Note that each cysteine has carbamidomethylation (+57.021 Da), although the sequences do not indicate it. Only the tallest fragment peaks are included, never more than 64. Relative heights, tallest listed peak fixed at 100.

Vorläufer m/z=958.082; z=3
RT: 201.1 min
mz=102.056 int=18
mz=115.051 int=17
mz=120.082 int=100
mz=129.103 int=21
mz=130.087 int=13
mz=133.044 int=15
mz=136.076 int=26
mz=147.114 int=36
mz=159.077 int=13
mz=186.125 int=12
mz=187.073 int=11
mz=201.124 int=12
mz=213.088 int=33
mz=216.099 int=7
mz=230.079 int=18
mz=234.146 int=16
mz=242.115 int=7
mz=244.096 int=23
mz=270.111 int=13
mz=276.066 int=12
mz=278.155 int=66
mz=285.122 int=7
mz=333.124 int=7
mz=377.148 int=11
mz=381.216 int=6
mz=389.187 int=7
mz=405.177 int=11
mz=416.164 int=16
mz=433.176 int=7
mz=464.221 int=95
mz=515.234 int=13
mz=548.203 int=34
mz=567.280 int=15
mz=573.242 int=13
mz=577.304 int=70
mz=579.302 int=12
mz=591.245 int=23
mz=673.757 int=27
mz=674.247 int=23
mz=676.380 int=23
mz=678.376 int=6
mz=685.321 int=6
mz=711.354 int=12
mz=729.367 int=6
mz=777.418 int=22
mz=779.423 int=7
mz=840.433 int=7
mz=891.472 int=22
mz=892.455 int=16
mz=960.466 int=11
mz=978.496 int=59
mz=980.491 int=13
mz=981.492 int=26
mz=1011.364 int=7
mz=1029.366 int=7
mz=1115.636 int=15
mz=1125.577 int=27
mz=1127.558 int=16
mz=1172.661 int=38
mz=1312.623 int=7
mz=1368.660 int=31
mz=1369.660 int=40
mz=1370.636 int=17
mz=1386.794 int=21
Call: ASPDGYDCYFDNVGGEFSNTVIGQ[+0.9840]MK, near certain
Mods: deamidation on Q24 | Molecular formula: C124H178N30O45S2 | Monoisotopic mass: 2871.2004 Da | Matched intensity: 71% | Bonds covered: 13 of 25 | Taxon: Homo sapiens | Neutral mass: 2871.224 Da
Ions assigned:
mz,ion
102.056,imm E
115.051,int(GG)
120.082,imm F
129.103,y1-H2O
130.087,y1-NH3
133.044,imm C(cam)
136.076,imm Y
147.114,y1
159.077,b2
187.073,int(GE)
201.124,int(TV)
213.088,int(PD)
216.099,int(NT)
230.079,int(DN)
244.096,int(GGE)
270.111,int(PDG)
276.066,int(DC)
278.155,y2
377.148,int(FDN)
389.187,y3-H2O
433.176,int(PDGY)
464.221,y4
548.203,int(PDGYD)
573.242,b6-H2O
577.304,y5
591.245,b6
676.380,y6
777.418,y7
891.472,y8
978.496,y9
1011.364,b9-H2O
1029.366,b9
1125.577,y10
1368.660,y13
1369.660,y13+i

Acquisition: Sample origin: Homo sapiens. Experimental condition: method: Q Exactive, LC-MS/MS. Peptides were generated by digestion with trypsin. The spectra were recorded with HCD fragmentation.